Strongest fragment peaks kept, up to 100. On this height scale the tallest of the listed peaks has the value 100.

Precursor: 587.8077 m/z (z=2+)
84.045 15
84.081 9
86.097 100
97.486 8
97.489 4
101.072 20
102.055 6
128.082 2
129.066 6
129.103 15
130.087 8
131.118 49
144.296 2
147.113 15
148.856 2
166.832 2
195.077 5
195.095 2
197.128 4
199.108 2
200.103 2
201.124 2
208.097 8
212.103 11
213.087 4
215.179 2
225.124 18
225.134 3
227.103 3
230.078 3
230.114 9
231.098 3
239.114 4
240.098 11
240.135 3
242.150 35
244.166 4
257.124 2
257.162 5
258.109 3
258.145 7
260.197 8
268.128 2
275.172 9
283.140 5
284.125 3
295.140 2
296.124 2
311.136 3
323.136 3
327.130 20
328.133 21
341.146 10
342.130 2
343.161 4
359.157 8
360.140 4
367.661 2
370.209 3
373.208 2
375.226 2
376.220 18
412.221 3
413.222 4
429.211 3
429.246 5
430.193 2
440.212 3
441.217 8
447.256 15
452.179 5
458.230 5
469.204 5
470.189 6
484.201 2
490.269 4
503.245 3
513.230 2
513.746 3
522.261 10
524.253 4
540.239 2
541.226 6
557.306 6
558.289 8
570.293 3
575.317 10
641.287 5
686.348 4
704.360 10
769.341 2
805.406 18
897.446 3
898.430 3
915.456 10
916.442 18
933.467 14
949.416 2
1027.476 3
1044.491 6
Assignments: 147.113 [y1], 275.172 [y2], 376.220 [y3], 447.256 [y4], 575.317 [y5], 704.360 [y6], 805.406 [y7], 933.467 [y8], 242.150 [b2], 370.209 [b3], 129.103 [y1-H2O], 130.087 [y1-NH3], 257.162 [y2-H2O], 258.145 [y2-NH3], 429.246 [y4-H2O], 557.306 [y5-H2O], 558.289 [y5-NH3], 686.348 [y6-H2O], 915.456 [y8-H2O], 916.442 [y8-NH3], 458.230 [y8-H2O^2], 1044.491 [y9-NH3], 522.261 [y9-H2O^2], 225.124 [b2-NH3], 200.103 [int(QA)], 212.103 [int(QT-H2O)], 213.087 [int(TE-H2O)], 230.114 [int(QT)], 231.098 [int(TE)], 240.098 [int(EQ-H2O)], 257.124 [int(QQ)], 258.109 [int(EQ)], 341.146 [int(QTE-H2O)], 359.157 [int(QTE)], 429.211 [int(QATQ)], 430.193 [int(TEQA)], 84.045 [immonium E-H2O], 84.081 [immonium K-NH3], 86.097 [immonium L/I], 101.072 [immonium Q], 102.055 [immonium E]
Sequence: LQQTEQATQK, very strong, 99%
Modified residues: none
Calculated mass: 1173.5990 Da
Mass error: +1.6 ppm
Intensity explained: 63%
Stretches of unproven order: L1-Q2

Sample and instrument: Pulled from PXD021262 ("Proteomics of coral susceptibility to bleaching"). Conditions of this sample: organism: Montipora capitata; material: coral tissue and skeletal matrix. Enzymatic digestion was performed using trypsin. Instrument used: Q Exactive. Fragmentation used: HCD.